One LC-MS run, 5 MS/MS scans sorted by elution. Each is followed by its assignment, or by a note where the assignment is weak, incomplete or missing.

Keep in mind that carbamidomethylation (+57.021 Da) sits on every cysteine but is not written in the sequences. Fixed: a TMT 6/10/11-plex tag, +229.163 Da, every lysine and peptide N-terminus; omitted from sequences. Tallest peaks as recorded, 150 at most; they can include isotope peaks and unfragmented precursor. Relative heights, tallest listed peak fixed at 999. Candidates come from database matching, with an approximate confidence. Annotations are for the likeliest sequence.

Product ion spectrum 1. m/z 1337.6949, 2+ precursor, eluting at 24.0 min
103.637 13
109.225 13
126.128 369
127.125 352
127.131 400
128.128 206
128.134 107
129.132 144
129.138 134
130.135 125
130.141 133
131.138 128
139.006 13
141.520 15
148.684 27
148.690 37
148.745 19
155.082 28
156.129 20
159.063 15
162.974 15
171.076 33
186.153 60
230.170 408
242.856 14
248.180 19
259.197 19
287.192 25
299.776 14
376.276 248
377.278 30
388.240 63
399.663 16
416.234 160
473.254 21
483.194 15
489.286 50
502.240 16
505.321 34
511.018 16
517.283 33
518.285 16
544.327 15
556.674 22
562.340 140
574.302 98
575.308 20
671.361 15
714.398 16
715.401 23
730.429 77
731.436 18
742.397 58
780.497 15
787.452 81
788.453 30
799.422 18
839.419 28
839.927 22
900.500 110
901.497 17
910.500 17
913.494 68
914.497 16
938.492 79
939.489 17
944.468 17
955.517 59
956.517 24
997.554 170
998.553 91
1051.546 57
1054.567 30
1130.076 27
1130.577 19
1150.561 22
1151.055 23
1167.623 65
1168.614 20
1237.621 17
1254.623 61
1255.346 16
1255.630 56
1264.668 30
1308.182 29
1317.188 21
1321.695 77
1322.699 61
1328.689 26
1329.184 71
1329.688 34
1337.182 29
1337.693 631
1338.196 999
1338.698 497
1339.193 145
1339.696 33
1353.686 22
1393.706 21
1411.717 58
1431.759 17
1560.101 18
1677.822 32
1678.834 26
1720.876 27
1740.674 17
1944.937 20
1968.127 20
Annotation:
376.276: y1
505.321: y2
562.340: y3
730.429: y5
787.452: y6
900.500: y7
997.554: y8
1054.567: y9
1167.623: y10
1264.668: y11
1321.695: y12
938.492: y17++
1130.076: y22++
287.192: b1
416.234: b2
517.283: b3
574.302: b4
671.361: b5
742.397: b6
799.422: b7
955.517: b8
1254.623: b11
1353.686: b12
1677.822: b16
839.419: b16++
944.468: b18++
1944.937: b19
544.327: y3-H2O
1051.546: b9-NH3
1393.706: b13-NH3
259.197: a1
388.240: a2
489.286: a3
714.398: a6
1328.689: precursor-H2O++
1329.184: precursor-NH3++
1337.693: precursor++
155.082: internal GP
171.076: internal P(ox)G
230.170: tag ion
126.128: tag reporter
127.125: tag reporter
127.131: tag reporter
128.128: tag reporter
128.134: tag reporter
129.132: tag reporter
129.138: tag reporter
130.135: tag reporter
130.141: tag reporter
131.138: tag reporter
377.278: y1 iso1
518.285: b3 iso1
575.308: b4 iso1
731.436: y5 iso1
788.453: y6 iso1
839.927: b16++ iso1
901.497: y7 iso1
956.517: b8 iso1
998.553: y8 iso1
1130.577: y22++ iso1
1255.630: b11 iso1
1322.699: y12 iso1
1329.688: precursor-NH3++ iso1
1338.196: precursor++ iso1
1338.698: precursor++ iso2
1339.193: precursor++ iso3
1678.834: b16 iso1
Putative IDs:
* GETGPAGRP(ox)GEVGPP(ox)GPP(ox)GPAGEK, probability 70%

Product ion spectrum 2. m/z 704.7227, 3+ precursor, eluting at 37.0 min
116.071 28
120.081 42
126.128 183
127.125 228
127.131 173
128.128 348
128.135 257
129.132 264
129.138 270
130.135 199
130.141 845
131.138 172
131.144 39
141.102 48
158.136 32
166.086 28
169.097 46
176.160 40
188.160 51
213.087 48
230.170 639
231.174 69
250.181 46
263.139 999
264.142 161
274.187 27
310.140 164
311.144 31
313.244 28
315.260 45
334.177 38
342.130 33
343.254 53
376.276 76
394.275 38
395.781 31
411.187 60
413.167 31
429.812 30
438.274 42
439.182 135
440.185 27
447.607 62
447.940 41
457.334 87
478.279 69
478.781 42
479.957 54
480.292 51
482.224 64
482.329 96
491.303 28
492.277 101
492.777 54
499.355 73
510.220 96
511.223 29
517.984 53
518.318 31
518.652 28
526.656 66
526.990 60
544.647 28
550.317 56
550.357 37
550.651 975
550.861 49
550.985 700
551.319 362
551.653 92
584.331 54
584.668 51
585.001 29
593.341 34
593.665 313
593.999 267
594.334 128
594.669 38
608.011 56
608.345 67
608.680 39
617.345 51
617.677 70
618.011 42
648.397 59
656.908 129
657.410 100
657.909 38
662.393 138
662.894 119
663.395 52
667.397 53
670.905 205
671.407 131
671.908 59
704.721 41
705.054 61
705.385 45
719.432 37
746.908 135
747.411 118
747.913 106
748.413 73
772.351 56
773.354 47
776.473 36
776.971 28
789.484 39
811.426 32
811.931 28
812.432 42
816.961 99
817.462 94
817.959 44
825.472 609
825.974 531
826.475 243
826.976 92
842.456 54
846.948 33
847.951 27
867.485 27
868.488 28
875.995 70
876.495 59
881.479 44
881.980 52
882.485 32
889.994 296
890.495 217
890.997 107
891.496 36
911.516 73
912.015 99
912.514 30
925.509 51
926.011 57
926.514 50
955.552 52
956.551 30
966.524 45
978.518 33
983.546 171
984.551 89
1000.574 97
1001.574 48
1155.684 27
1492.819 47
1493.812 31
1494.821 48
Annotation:
166.086: y1
263.139: y2
334.177: y3
772.351: y7
343.254: b1
499.355: b2
250.181: b2++
983.546: b8
492.277: b8++
670.905: b9++
719.432: b10++
825.472: b12++
889.994: b13++
925.509: b14++
482.329: b2-NH3
966.524: b8-NH3
662.393: b9-NH3++
816.961: b12-NH3++
881.479: b13-NH3++
315.260: a1
955.552: a8
704.721: precursor+++
310.140: internal PPD
342.130: internal PDE
413.167: internal PDEA
439.182: internal PPDE
510.220: internal PPDEA
667.397: internal KPPD
120.081: immonium F
230.170: tag ion
126.128: tag reporter
127.125: tag reporter
127.131: tag reporter
128.128: tag reporter
128.135: tag reporter
129.132: tag reporter
129.138: tag reporter
130.135: tag reporter
130.141: tag reporter
131.138: tag reporter
131.144: tag reporter
231.174: tag ion iso1
264.142: y2 iso1
311.144: internal PPD iso1
440.185: internal PPDE iso1
492.777: b8++ iso1
511.223: internal PPDEA iso1
662.894: b9-NH3++ iso1
663.395: b9-NH3++ iso2
671.407: b9++ iso1
671.908: b9++ iso2
705.054: precursor+++ iso1
705.385: precursor+++ iso2
773.354: y7 iso1
817.462: b12-NH3++ iso1
817.959: b12-NH3++ iso2
825.974: b12++ iso1
826.475: b12++ iso2
826.976: b12++ iso3
881.980: b13-NH3++ iso1
882.485: b13-NH3++ iso2
890.495: b13++ iso1
890.997: b13++ iso2
891.496: b13++ iso3
926.011: b14++ iso1
926.514: b14++ iso2
956.551: a8 iso1
984.551: b8 iso1
Putative IDs:
* LRPGSGGEKPPDEAPF, probability 99%
Monoisotopic mass: 2111.1417 Da
From protein: Titin (Ttn, A2ASS6)
Location: 12880-12895
Protein's organism: Mus musculus
Residues whose order the peaks leave open: P3-E8, P11-D12

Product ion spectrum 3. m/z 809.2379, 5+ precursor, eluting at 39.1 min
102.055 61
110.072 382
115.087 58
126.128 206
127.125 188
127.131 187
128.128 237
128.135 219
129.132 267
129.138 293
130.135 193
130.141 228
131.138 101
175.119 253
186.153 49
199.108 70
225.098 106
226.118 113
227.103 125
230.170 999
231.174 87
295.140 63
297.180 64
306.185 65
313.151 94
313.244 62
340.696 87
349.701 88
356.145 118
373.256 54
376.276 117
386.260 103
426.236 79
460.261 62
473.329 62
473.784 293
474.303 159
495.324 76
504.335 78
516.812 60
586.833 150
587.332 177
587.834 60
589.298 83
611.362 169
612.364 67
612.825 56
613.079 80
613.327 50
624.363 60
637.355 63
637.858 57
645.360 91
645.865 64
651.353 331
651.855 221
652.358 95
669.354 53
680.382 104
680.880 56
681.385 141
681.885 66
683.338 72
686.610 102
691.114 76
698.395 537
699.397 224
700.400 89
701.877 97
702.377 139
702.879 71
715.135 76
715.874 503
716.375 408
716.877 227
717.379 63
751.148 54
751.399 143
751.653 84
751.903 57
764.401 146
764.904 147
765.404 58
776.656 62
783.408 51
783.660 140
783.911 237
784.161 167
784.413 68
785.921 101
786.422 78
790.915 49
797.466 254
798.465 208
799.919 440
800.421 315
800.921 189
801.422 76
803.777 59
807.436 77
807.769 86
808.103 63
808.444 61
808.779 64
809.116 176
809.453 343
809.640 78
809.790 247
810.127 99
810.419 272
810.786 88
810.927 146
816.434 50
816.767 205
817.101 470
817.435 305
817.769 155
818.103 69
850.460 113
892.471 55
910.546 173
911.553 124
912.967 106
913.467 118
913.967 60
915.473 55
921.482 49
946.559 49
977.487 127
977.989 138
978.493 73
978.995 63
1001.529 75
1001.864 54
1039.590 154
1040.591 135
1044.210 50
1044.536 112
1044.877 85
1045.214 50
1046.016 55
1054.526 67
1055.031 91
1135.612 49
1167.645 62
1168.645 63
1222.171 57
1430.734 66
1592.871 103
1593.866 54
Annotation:
175.119: y1
373.256: y3
474.303: y4
611.362: y5
306.185: y5++
698.395: y6
349.701: y6++
797.466: y7
910.546: y8
1039.590: y9
1167.645: y10
1592.871: y14
460.261: b2
589.298: b3
946.559: b4
473.784: b4++
586.833: b6++
651.353: b7++
1430.734: b8
715.874: b8++
764.401: b9++
799.919: b10++
912.967: b12++
977.487: b13++
1046.016: b14++
816.767: b15+++
1044.210: b21+++
297.180: y5-H2O++
680.382: y6-H2O
340.696: y6-H2O++
790.915: b10-H2O++
199.108: internal PE-CO
225.098: internal SH
226.118: internal PQ
227.103: internal PE
295.140: internal PQS-H2O
313.151: internal PQS
356.145: internal PEE
426.236: internal PQSL
495.324: internal HK
624.363: internal EHK
683.338: internal PQSLQE
850.460: internal PEEHK
102.055: immonium E
110.072: immonium H
230.170: tag ion
126.128: tag reporter
127.125: tag reporter
127.131: tag reporter
128.128: tag reporter
128.135: tag reporter
129.132: tag reporter
129.138: tag reporter
130.135: tag reporter
130.141: tag reporter
131.138: tag reporter
231.174: tag ion iso1
587.332: b6++ iso1
587.834: b6++ iso2
612.364: y5 iso1
651.855: b7++ iso1
652.358: b7++ iso2
681.385: y6-H2O iso1
699.397: y6 iso1
700.400: y6 iso2
716.375: b8++ iso1
716.877: b8++ iso2
717.379: b8++ iso3
764.904: b9++ iso1
765.404: b9++ iso2
798.465: y7 iso1
800.421: b10++ iso1
800.921: b10++ iso2
801.422: b10++ iso3
817.101: b15+++ iso1
817.435: b15+++ iso2
817.769: b15+++ iso3
911.553: y8 iso1
913.467: b12++ iso1
913.967: b12++ iso2
977.989: b13++ iso1
978.493: b13++ iso2
978.995: b13++ iso3
1040.591: y9 iso1
1044.536: b21+++ iso1
1044.877: b21+++ iso2
1045.214: b21+++ iso3
1168.645: y10 iso1
1593.866: y14 iso1
Putative IDs:
* TEEKPEEEPAPEEHKPQSLQELVSHTVVR as its M+2 isotope, probability 99%
Monoisotopic mass: 4039.1471 Da
From protein: Ryanodine receptor 1 (Ryr1, E9PZQ0)
Location: 2077-2105
Protein's organism: Mus musculus
Residues whose order the peaks leave open: T1-E2, P5-E6, P11-E12, P16-L19

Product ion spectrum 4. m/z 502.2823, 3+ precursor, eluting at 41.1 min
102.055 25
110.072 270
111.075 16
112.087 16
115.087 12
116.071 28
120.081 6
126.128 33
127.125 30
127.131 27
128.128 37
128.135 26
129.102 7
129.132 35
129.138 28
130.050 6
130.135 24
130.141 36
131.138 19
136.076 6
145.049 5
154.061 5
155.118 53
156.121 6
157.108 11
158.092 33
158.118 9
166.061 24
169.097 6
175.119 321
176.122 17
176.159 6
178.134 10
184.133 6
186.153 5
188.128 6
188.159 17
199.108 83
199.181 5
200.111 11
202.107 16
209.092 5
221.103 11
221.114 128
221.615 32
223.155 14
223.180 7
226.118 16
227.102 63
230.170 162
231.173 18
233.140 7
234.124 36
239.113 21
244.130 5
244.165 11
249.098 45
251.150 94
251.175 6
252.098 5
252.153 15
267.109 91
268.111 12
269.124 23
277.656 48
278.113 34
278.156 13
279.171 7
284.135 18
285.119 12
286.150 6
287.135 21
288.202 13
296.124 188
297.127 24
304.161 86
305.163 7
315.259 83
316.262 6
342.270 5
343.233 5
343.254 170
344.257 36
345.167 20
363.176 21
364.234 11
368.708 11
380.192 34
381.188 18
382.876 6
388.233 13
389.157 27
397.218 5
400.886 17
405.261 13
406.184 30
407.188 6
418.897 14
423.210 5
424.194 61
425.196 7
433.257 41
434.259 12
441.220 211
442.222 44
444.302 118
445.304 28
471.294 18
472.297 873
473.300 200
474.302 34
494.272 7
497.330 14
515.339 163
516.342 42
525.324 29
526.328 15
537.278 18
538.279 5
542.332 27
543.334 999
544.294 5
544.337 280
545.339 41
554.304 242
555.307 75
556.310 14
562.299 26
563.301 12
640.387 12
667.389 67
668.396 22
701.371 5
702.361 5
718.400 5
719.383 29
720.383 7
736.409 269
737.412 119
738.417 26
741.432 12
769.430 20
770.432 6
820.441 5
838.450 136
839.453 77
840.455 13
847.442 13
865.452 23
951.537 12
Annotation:
175.119: y1
304.161: y2
441.220: y3
221.114: y3++
554.304: y4
277.656: y4++
667.389: y5
736.409: y6
368.708: y6++
865.452: y7
343.254: b1
472.297: b2
543.334: b3
640.387: b4
769.430: b5
838.450: b6
951.537: b7
157.108: y1-H2O
158.092: y1-NH3
286.150: y2-H2O
287.135: y2-NH3
423.210: y3-H2O
424.194: y3-NH3
537.278: y4-NH3
718.400: y6-H2O
719.383: y6-NH3
847.442: y7-H2O
525.324: b3-H2O
820.441: b6-H2O
315.259: a1
444.302: a2
515.339: a3
741.432: a5
169.097: internal AP
199.108: internal PE-CO
209.092: internal PE-H2O
223.155: internal LH-CO
227.102: internal PE
239.113: internal HE-CO
249.098: internal HE-H2O
251.150: internal LH
267.109: internal HE
278.113: internal PES(-h2o)-H2O
296.124: internal PES(-h2o)
364.234: internal ILH
380.192: internal LHE
433.257: internal S(-h2o)ILH
102.055: immonium E
110.072: immonium H
112.087: immonium R-NH3
230.170: tag ion
126.128: tag reporter
127.125: tag reporter
127.131: tag reporter
128.128: tag reporter
128.135: tag reporter
129.132: tag reporter
129.138: tag reporter
130.135: tag reporter
130.141: tag reporter
131.138: tag reporter
111.075: immonium H iso1
176.122: y1 iso1
200.111: internal PE-CO iso1
221.615: y3++ iso1
231.173: tag ion iso1
252.153: internal LH iso1
268.111: internal HE iso1
278.156: y4++ iso1
297.127: internal PES(-h2o) iso1
305.163: y2 iso1
316.262: a1 iso1
344.257: b1 iso1
425.196: y3-NH3 iso1
434.259: internal S(-h2o)ILH iso1
442.222: y3 iso1
445.304: a2 iso1
473.300: b2 iso1
474.302: b2 iso2
516.342: a3 iso1
526.328: b3-H2O iso1
538.279: y4-NH3 iso1
544.337: b3 iso1
545.339: b3 iso2
555.307: y4 iso1
556.310: y4 iso2
668.396: y5 iso1
720.383: y6-NH3 iso1
737.412: y6 iso1
738.417: y6 iso2
770.432: b5 iso1
839.453: b6 iso1
840.455: b6 iso2
Putative IDs:
* LEAPES(-h2o)ILHER, probability 90%
Monoisotopic mass: 1503.8248 Da
From protein: Titin (Ttn, A2ASS6)
Location: 3439-3449
Protein's organism: Mus musculus
Residues whose order the peaks leave open: none

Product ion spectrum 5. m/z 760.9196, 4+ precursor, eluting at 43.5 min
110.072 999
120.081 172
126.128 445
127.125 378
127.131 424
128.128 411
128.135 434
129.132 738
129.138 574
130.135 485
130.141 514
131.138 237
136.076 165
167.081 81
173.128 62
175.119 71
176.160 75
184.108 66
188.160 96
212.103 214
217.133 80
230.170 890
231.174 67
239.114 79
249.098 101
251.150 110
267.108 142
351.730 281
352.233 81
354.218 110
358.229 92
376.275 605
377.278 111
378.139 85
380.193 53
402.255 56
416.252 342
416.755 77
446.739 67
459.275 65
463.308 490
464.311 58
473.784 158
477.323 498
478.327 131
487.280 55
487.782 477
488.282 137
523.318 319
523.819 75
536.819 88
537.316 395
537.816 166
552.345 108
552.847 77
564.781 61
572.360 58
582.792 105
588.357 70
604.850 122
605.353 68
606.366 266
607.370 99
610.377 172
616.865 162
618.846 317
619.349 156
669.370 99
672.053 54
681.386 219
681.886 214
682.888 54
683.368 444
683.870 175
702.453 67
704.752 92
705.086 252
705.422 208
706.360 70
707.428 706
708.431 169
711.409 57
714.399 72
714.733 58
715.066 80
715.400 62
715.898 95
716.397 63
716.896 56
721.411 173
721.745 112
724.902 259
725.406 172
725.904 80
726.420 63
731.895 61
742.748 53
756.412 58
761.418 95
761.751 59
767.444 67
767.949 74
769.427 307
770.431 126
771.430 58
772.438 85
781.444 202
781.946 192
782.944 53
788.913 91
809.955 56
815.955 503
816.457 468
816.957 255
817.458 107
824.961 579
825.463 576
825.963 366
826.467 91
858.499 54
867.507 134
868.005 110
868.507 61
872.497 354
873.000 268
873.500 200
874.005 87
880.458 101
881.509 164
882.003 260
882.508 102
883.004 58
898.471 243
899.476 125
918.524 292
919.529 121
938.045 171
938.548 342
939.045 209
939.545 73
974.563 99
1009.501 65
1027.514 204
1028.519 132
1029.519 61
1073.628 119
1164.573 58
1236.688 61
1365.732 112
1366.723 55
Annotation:
376.275: y1
477.323: y2
606.366: y3
769.427: y4
898.471: y5
1027.514: y6
1164.573: y7
582.792: y7++
358.229: b1
459.275: b2
572.360: b3
552.345: b6++
616.865: b7++
681.386: b8++
724.902: b9++
781.444: b10++
824.961: b11++
881.509: b12++
938.045: b13++
714.399: b15+++
588.357: y3-H2O
880.458: y5-H2O
1009.501: y6-H2O
715.898: b9-H2O++
772.438: b10-H2O++
815.955: b11-H2O++
872.497: b12-H2O++
380.193: internal LHE
110.072: immonium H
136.076: immonium Y
230.170: tag ion
126.128: tag reporter
127.125: tag reporter
127.131: tag reporter
128.128: tag reporter
128.135: tag reporter
129.132: tag reporter
129.138: tag reporter
130.135: tag reporter
130.141: tag reporter
131.138: tag reporter
231.174: tag ion iso1
377.278: y1 iso1
478.327: y2 iso1
552.847: b6++ iso1
607.370: y3 iso1
681.886: b8++ iso1
714.733: b15+++ iso1
715.066: b15+++ iso2
715.400: b15+++ iso3
716.397: b9-H2O++ iso1
716.896: b9-H2O++ iso2
725.406: b9++ iso1
725.904: b9++ iso2
770.431: y4 iso1
771.430: y4 iso2
781.946: b10++ iso1
816.457: b11-H2O++ iso1
816.957: b11-H2O++ iso2
817.458: b11-H2O++ iso3
825.463: b11++ iso1
825.963: b11++ iso2
826.467: b11++ iso3
873.000: b12-H2O++ iso1
873.500: b12-H2O++ iso2
874.005: b12-H2O++ iso3
882.003: b12++ iso1
882.508: b12++ iso2
883.004: b12++ iso3
899.476: y5 iso1
938.548: b13++ iso1
939.045: b13++ iso2
939.545: b13++ iso3
1028.519: y6 iso1
1029.519: y6 iso2
Putative IDs:
* QTLSSKEESISILHEEYETK as its M+2 isotope, probability 99%
Monoisotopic mass: 3037.6428 Da
From protein: Golgin subfamily A member 4 (Golga4, Q91VW5)
Location: 945-964
Protein's organism: Mus musculus
Residues whose order the peaks leave open: S4-K6

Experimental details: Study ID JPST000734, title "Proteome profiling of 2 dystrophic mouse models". The sample derives from Mus musculus. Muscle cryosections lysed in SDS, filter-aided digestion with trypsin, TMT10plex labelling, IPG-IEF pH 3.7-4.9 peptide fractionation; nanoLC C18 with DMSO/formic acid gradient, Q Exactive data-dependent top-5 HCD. Sample details: strain: C57BL/6 background; material: tibialis anterior muscle; health: mixed: healthy and Duchenne muscular dystrophy models; multiplexed genotypes: wild type, mdx, mdx52 (3 mice each); fraction: IEF fraction 64. Proteins were digested with trypsin. Spectra from Q Exactive, fragmentation method HCD.